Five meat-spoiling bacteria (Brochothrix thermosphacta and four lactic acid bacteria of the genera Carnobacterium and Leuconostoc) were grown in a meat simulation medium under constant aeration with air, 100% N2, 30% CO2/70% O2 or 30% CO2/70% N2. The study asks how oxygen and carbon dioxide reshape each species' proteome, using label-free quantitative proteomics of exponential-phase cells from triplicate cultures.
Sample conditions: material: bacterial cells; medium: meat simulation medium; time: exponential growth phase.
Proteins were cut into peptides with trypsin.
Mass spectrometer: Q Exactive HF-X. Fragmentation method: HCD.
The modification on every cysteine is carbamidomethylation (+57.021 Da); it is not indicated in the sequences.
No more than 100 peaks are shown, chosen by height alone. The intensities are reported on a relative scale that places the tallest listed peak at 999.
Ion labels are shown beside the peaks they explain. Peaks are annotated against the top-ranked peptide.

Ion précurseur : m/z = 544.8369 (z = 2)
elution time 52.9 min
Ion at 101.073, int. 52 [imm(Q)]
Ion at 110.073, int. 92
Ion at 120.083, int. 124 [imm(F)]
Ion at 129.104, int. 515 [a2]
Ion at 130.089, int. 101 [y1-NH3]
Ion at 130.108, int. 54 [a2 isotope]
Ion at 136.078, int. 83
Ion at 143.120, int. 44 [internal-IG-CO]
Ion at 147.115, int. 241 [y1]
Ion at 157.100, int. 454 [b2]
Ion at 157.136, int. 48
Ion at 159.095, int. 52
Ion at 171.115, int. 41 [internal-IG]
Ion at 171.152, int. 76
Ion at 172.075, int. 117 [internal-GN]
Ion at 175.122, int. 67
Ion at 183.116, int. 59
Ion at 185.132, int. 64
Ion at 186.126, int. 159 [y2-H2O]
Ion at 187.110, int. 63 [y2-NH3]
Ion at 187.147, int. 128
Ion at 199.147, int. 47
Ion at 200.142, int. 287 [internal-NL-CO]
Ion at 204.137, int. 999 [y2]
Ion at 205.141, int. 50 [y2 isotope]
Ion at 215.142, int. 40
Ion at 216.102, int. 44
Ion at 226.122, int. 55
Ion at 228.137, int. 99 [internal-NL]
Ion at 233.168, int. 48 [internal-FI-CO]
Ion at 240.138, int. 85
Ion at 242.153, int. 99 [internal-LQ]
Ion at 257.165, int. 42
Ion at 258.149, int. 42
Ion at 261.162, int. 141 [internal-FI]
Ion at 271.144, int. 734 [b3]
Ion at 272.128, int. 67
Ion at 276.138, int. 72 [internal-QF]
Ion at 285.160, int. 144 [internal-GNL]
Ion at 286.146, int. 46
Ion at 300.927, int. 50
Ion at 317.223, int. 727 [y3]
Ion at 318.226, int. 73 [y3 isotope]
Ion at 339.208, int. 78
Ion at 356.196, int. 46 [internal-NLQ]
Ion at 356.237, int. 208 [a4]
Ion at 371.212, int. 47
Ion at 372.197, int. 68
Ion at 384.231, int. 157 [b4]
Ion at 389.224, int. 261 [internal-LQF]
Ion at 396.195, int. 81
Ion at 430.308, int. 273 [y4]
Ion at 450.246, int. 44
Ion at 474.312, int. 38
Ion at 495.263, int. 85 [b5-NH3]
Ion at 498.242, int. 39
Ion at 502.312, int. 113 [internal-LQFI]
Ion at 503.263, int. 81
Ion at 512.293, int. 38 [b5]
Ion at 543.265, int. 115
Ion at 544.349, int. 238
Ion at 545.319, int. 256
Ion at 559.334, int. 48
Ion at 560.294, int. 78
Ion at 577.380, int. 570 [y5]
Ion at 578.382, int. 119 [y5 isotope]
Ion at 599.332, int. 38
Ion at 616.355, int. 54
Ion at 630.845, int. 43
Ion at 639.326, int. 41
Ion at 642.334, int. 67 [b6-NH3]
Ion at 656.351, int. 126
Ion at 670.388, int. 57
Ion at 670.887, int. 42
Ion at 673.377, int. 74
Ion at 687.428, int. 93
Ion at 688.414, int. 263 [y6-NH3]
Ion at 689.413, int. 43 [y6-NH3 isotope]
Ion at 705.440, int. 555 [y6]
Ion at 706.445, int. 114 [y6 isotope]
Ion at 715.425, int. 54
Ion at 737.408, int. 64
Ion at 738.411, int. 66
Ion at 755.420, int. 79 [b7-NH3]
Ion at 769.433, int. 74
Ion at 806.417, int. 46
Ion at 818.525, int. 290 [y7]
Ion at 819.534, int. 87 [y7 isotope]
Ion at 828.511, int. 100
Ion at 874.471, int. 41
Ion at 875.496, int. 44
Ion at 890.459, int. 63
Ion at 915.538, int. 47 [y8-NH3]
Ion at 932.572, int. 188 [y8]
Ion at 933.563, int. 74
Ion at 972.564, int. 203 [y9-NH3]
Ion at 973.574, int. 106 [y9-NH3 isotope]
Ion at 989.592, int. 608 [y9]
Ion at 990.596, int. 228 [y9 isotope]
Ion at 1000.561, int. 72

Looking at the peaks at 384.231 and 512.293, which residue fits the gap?
Difference 128.062, in line with glutamine (Q) (residue mass 128.059).

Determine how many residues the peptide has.
10 residues in total.

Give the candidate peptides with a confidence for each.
{"VGNLQFIIGK": "99%"}